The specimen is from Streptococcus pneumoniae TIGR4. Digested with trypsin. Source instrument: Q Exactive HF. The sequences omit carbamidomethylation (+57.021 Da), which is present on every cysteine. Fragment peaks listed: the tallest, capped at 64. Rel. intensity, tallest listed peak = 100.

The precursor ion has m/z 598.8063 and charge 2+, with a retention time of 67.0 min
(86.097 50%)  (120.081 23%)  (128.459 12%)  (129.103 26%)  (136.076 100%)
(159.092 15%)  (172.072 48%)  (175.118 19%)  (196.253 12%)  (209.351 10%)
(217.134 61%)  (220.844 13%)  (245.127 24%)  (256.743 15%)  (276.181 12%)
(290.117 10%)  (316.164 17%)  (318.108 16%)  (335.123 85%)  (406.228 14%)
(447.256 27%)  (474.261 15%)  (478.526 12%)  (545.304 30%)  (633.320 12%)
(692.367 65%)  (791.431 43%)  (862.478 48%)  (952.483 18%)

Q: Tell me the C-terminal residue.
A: That is arginine (R).

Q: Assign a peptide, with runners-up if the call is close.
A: NGYAVFAGLER
Conf.: firm, 99%
Close rivals: -

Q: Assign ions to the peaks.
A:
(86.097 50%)[L/I immonium]  (120.081 23%)[F immonium]  (128.459 12%)[?]  (129.103 26%)[?]  (136.076 100%)[Y immonium]
(159.092 15%)[?]  (172.072 48%)[b_2]  (175.118 19%)[y_1]  (196.253 12%)[?]  (209.351 10%)[?]
(217.134 61%)[?]  (220.844 13%)[?]  (245.127 24%)[?]  (256.743 15%)[?]  (276.181 12%)[?]
(290.117 10%)[?]  (316.164 17%)[?]  (318.108 16%)[b_3-NH3]  (335.123 85%)[?]  (406.228 14%)[?]
(447.256 27%)[?]  (474.261 15%)[y_4]  (478.526 12%)[?]  (545.304 30%)[y_5]  (633.320 12%)[?]
(692.367 65%)[y_6]  (791.431 43%)[y_7]  (862.478 48%)[y_8]  (952.483 18%)[?]

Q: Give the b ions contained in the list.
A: b2.

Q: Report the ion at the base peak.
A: The peak at m/z 136.076 is Y immonium: the immonium ion of tyrosine.

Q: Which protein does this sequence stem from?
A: Nicotinate phosphoribosyltransferase (SP_1421, A0A0H2UQS6), residues 45 to 55.

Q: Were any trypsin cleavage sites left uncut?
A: The peptide contains none.